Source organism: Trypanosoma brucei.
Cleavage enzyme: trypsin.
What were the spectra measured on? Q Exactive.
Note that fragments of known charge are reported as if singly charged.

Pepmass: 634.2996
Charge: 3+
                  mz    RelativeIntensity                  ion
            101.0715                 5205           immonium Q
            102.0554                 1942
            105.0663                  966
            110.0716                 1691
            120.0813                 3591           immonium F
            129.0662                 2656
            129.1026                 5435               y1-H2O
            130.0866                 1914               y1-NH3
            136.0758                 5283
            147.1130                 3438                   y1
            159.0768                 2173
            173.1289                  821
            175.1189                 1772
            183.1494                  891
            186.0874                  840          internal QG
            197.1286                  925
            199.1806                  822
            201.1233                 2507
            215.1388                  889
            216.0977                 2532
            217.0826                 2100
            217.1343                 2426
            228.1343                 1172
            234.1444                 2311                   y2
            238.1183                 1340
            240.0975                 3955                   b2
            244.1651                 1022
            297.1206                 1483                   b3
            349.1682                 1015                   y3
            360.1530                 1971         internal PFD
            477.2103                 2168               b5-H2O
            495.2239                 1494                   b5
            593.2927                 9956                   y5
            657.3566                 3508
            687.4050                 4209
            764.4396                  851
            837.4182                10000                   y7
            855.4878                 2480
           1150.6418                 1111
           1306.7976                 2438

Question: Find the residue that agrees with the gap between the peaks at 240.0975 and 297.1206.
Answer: Subtraction gives 57.0231, which matches the residue mass of glycine (G) (57.0215).

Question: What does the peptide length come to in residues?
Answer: The peptide has 17 residues.

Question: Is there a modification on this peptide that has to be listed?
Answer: Yes. On the peptide: cyclisation to pyroglutamate on the N-terminus.

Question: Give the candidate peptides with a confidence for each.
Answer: (-17.03)-QQGPTQGQQQPFPFDSK - near certain

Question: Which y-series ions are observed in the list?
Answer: y1, y2, y3, y5 and y7.

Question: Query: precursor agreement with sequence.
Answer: Calculation gives m/z 634.2990, hence an error of +1.0 ppm.